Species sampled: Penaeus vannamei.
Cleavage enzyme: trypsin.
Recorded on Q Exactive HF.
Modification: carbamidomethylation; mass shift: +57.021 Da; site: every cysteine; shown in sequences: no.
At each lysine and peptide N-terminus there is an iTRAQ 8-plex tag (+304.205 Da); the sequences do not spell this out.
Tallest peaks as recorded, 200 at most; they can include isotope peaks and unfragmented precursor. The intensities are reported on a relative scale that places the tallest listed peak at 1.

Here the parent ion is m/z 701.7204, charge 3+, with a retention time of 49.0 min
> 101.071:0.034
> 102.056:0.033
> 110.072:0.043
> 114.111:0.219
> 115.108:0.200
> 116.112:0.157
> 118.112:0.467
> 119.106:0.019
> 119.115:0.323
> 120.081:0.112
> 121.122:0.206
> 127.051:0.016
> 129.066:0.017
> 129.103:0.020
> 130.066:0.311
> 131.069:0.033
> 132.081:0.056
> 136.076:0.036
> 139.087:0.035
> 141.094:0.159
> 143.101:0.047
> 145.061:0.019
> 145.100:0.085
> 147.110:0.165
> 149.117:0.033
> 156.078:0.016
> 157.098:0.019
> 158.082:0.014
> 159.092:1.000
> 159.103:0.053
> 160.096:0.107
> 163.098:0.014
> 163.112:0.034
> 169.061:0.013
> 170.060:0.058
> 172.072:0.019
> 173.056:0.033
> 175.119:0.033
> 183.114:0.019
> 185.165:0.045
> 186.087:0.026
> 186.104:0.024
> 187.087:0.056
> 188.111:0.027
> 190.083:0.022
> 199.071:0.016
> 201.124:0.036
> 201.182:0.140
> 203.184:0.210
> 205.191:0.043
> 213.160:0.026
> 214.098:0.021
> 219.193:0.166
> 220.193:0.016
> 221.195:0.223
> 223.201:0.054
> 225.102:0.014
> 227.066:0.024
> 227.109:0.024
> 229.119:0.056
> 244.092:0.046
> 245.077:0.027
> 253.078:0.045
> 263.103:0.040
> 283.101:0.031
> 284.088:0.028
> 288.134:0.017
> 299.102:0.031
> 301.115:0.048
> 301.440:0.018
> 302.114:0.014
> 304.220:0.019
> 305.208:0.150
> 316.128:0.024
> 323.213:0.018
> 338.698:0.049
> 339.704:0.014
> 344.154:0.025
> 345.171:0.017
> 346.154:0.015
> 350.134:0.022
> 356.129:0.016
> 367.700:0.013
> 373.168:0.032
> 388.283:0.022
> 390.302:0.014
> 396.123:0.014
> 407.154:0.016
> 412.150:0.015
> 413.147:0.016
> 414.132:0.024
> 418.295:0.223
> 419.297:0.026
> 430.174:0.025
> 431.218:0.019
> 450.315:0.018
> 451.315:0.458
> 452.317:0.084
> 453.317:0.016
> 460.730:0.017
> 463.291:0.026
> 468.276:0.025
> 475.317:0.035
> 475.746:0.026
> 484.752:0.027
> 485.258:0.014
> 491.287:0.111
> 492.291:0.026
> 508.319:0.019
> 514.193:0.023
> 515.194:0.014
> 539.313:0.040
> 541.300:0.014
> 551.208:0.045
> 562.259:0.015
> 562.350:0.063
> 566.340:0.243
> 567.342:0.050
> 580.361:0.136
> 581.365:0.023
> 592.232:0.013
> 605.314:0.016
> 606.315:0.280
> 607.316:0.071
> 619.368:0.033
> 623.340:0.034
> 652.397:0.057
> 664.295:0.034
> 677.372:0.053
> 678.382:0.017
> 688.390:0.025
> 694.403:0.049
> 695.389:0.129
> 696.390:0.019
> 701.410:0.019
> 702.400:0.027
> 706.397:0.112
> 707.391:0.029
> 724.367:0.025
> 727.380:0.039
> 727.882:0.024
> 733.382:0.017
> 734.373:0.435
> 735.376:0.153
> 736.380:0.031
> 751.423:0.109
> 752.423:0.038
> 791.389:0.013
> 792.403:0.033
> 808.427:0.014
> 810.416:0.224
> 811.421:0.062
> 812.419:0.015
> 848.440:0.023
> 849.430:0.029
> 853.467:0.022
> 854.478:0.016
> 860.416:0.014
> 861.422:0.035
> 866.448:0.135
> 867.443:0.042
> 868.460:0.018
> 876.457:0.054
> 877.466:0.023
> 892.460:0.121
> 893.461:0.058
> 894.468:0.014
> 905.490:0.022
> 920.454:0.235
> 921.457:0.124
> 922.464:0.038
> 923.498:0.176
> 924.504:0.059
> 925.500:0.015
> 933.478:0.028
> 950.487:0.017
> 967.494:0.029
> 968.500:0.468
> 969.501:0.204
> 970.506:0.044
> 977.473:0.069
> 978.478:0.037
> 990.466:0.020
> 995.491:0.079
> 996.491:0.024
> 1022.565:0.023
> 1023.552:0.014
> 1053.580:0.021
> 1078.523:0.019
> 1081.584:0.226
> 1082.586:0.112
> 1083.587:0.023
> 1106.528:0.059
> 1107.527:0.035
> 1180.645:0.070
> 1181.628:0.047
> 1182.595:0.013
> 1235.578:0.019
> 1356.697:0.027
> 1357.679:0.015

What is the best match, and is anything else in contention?
IGSGSFDLVLDDEK
Confidence in the match: confident, 99%

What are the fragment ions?
Imm-E = 102.056 | reporter = 114.111 | reporter = 115.108 | reporter = 116.112 | reporter = 118.112 | reporter = 119.106 | reporter = 119.115 | reporter = 121.122 | SFD internal = 350.134 | a1 = 390.302 | GSFD internal = 407.154 | b1 = 418.295 | b1 isotope = 419.297 | y1 = 451.315 | y1 isotope = 452.317 | y1 2nd isotope = 453.317 | b2 = 475.317 | b3 = 562.350 | y2 = 580.361 | y2 isotope = 581.365 | b4 = 619.368 | y3-H2O = 677.372 | b5-H2O = 688.390 | y3 = 695.389 | y3 isotope = 696.390 | b5 = 706.397 | y10-NH3^2+ = 734.373 | y4-H2O = 792.403 | y4 = 810.416 | y4 isotope = 811.421 | y4 2nd isotope = 812.419 | b6 = 853.467 | b6 isotope = 854.478 | y5-H2O = 905.490 | y5 = 923.498 | y5 isotope = 924.504 | y5 2nd isotope = 925.500 | b7-H2O = 950.487 | b7 = 968.500 | b7 isotope = 969.501 | b7 2nd isotope = 970.506 | y6 = 1022.565 | a8 = 1053.580 | b8 = 1081.584 | b8 isotope = 1082.586 | b8 2nd isotope = 1083.587 | b9 = 1180.645
Likely co-fragmented peptide: YALPPGVLEHFETATR, charge 3, m/z 702.38; its peaks: y1 = 175.119 | b2 = 539.313 | b3 = 652.397 | y7 = 861.422 | y8 = 990.466 | y12 = 1356.697